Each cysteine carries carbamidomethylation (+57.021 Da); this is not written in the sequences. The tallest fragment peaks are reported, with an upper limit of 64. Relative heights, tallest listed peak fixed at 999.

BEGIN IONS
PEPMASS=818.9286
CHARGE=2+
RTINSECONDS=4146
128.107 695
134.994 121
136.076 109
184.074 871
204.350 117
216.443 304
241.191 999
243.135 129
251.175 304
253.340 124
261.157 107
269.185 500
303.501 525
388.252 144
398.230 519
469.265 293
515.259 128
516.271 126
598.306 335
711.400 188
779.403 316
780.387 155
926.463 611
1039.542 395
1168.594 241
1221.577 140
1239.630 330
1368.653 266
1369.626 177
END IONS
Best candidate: (ac)-LLEAELFEDFLQK - high, 85% / none of these - very low, 15%
PTMs: acetylation on the N-terminus; Molecular formula: C77H117N15O24; Theoretical neutral mass: 1635.8396 Da; Precursor error: +1.9 ppm; Matched intensity: 68%; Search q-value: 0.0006; Residues whose order the peaks leave open: L1-L2, E8-F10, L11-K13
Marked peaks:
128.107: a1
241.191: a2
243.135: internal-LE
251.175: b2-H2O
269.185: b2
388.252: y3
398.230: b3
469.265: b4
598.306: b5
711.400: b6
779.403: y6
926.463: y7
1039.542: y8
1168.594: y9
1239.630: y10
1368.653: y11

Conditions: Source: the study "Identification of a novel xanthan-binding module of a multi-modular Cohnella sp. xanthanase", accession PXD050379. The sample analysed here came from Cohnella sp. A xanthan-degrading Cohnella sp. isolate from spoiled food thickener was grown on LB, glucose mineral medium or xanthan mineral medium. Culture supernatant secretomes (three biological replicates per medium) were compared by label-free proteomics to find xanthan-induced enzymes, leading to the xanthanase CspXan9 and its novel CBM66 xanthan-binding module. The sample: strain: 56 VKM B-36720; genome: JAZDQE000000000; material: culture supernatant (secretome); extract: in-gel tryptic digest. Digestion: trypsin. Mass spectrometer Q Exactive HF, fragmentation HCD.